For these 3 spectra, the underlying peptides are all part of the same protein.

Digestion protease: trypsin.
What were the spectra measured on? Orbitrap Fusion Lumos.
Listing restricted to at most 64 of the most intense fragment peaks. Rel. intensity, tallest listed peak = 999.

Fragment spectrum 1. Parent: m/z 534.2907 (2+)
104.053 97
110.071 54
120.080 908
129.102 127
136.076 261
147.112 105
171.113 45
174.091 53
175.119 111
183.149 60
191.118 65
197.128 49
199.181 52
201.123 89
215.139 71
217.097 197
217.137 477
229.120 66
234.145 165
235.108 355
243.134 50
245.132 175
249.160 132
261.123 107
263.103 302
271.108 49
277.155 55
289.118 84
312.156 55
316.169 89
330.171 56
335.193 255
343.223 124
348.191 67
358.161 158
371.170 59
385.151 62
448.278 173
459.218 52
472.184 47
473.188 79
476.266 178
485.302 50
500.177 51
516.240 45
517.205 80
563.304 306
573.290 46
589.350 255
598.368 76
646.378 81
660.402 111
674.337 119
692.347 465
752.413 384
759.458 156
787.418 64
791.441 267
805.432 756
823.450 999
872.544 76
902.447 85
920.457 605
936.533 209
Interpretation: MLAYLMVAR
Match probability: 99%
Marked peaks:
104.053 97 immonium M
110.071 54 unassigned
120.080 908 unassigned
129.102 127 unassigned
136.076 261 immonium Y
147.112 105 unassigned
171.113 45 unassigned
174.091 53 unassigned
175.119 111 y1+
183.149 60 unassigned
191.118 65 unassigned
197.128 49 unassigned
199.181 52 unassigned
201.123 89 unassigned
215.139 71 unassigned
217.097 197 unassigned
217.137 477 a2+
229.120 66 unassigned
234.145 165 unassigned
235.108 355 unassigned
243.134 50 unassigned
245.132 175 b2+
249.160 132 unassigned
261.123 107 unassigned
263.103 302 unassigned
271.108 49 unassigned
277.155 55 unassigned
289.118 84 unassigned
312.156 55 unassigned
316.169 89 b3+
330.171 56 unassigned
335.193 255 unassigned
343.223 124 unassigned
348.191 67 internal-LAY
358.161 158 unassigned
371.170 59 unassigned
385.151 62 unassigned
448.278 173 unassigned
459.218 52 unassigned
472.184 47 unassigned
473.188 79 unassigned
476.266 178 y4+
485.302 50 unassigned
500.177 51 unassigned
516.240 45 unassigned
517.205 80 unassigned
563.304 306 unassigned
573.290 46 unassigned
589.350 255 y5+
598.368 76 unassigned
646.378 81 unassigned
660.402 111 unassigned
674.337 119 unassigned
692.347 465 unassigned
752.413 384 y6+
759.458 156 unassigned
787.418 64 unassigned
791.441 267 unassigned
805.432 756 unassigned
823.450 999 y7+
872.544 76 unassigned
902.447 85 unassigned
920.457 605 unassigned
936.533 209 y8+
Further peaks fit a co-eluting peptide: FDLEDLTSK (2+, m/z 534.27): 147.112 (y1+) | 234.145 (y2+) | 263.103 (b2+) | 335.193 (y3+) | 448.278 (y4+) | 563.304 (y5+) | 692.347 (y6+) | 805.432 (y7+) | 920.457 (y8+)

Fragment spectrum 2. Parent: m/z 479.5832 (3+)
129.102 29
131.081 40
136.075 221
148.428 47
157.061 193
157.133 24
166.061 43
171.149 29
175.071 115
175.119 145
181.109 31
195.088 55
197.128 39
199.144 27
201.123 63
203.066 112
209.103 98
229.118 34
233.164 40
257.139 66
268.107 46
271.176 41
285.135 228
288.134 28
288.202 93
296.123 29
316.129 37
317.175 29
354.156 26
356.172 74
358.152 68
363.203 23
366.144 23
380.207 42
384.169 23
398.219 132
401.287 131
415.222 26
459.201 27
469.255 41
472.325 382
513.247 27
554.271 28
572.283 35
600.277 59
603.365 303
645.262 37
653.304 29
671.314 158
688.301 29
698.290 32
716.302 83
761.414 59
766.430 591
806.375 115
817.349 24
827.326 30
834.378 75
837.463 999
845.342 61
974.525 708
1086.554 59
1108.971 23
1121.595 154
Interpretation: SDIFHAYMALLR
Match probability: 99%
Marked peaks:
129.102 29 unassigned
131.081 40 unassigned
136.075 221 immonium Y
148.428 47 unassigned
157.061 193 unassigned
157.133 24 unassigned
166.061 43 unassigned
171.149 29 unassigned
175.071 115 a2+
175.119 145 y1+
181.109 31 internal-HA-CO
195.088 55 unassigned
197.128 39 unassigned
199.144 27 unassigned
201.123 63 internal-DI-CO
203.066 112 b2+
209.103 98 internal-HA
229.118 34 internal-DI
233.164 40 unassigned
257.139 66 internal-FH-CO
268.107 46 unassigned
271.176 41 y2-NH3+
285.135 228 internal-FH
288.134 28 unassigned
288.202 93 y2+
296.123 29 unassigned
316.129 37 unassigned
317.175 29 unassigned
354.156 26 unassigned
356.172 74 internal-FHA
358.152 68 unassigned
363.203 23 unassigned
366.144 23 unassigned
380.207 42 unassigned
384.169 23 unassigned
398.219 132 internal-IFH
401.287 131 y3+
415.222 26 unassigned
459.201 27 unassigned
469.255 41 internal-IFHA
472.325 382 y4+
513.247 27 internal-DIFH
554.271 28 unassigned
572.283 35 a5+
600.277 59 b5+
603.365 303 y5+
645.262 37 unassigned
653.304 29 b6-H2O+
671.314 158 b6+
688.301 29 unassigned
698.290 32 unassigned
716.302 83 unassigned
761.414 59 unassigned
766.430 591 y6+
806.375 115 unassigned
817.349 24 unassigned
827.326 30 unassigned
834.378 75 b7+
837.463 999 y7+
845.342 61 unassigned
974.525 708 y8+
1086.554 59 unassigned
1108.971 23 unassigned
1121.595 154 y9+

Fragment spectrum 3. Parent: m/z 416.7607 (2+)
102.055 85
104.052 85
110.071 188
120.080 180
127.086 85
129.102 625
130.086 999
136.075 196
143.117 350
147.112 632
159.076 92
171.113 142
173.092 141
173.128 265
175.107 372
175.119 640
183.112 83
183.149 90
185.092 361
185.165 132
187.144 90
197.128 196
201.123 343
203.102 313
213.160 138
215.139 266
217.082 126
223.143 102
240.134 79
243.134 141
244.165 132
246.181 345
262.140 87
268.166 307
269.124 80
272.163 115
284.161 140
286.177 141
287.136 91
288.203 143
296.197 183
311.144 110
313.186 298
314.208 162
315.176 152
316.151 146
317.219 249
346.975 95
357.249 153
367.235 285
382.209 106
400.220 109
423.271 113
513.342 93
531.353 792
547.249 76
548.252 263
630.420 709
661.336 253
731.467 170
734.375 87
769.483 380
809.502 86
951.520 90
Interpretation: TTVLTAVK
Match probability: 99%
Marked peaks:
102.055 85 unassigned
104.052 85 unassigned
110.071 188 unassigned
120.080 180 unassigned
127.086 85 unassigned
129.102 625 y1-H2O+
130.086 999 y1-NH3+
136.075 196 unassigned
143.117 350 unassigned
147.112 632 y1+
159.076 92 unassigned
171.113 142 unassigned
173.092 141 unassigned
173.128 265 unassigned
175.107 372 a2+
175.119 640 unassigned
183.112 83 unassigned
183.149 90 unassigned
185.092 361 b2-H2O+
185.165 132 unassigned
187.144 90 unassigned
197.128 196 unassigned
201.123 343 y4-NH3++
203.102 313 b2+
213.160 138 unassigned
215.139 266 unassigned
217.082 126 unassigned
223.143 102 unassigned
240.134 79 unassigned
243.134 141 unassigned
244.165 132 unassigned
246.181 345 y2+
262.140 87 unassigned
268.166 307 internal-LTA-H2O
269.124 80 unassigned
272.163 115 internal-TAV
284.161 140 b3-H2O+
286.177 141 internal-LTA
287.136 91 unassigned
288.203 143 unassigned
296.197 183 internal-TVL-H2O
311.144 110 unassigned
313.186 298 unassigned
314.208 162 internal-TVL
315.176 152 unassigned
316.151 146 unassigned
317.219 249 y3+
346.975 95 unassigned
357.249 153 unassigned
367.235 285 unassigned
382.209 106 unassigned
400.220 109 unassigned
423.271 113 unassigned
513.342 93 y5-H2O+
531.353 792 y5+
547.249 76 unassigned
548.252 263 unassigned
630.420 709 y6+
661.336 253 unassigned
731.467 170 y7+
734.375 87 unassigned
769.483 380 unassigned
809.502 86 unassigned
951.520 90 unassigned

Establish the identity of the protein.
Uncharacterized protein (g.33672, A0A1B6EQ30, Cuerna arida).

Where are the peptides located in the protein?
SDIFHAYMALLR (391-402), TTVLTAVK (987-994), MLAYLMVAR (1125-1133).

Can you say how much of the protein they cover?
Sequence coverage: 29/1236 residues, 2%.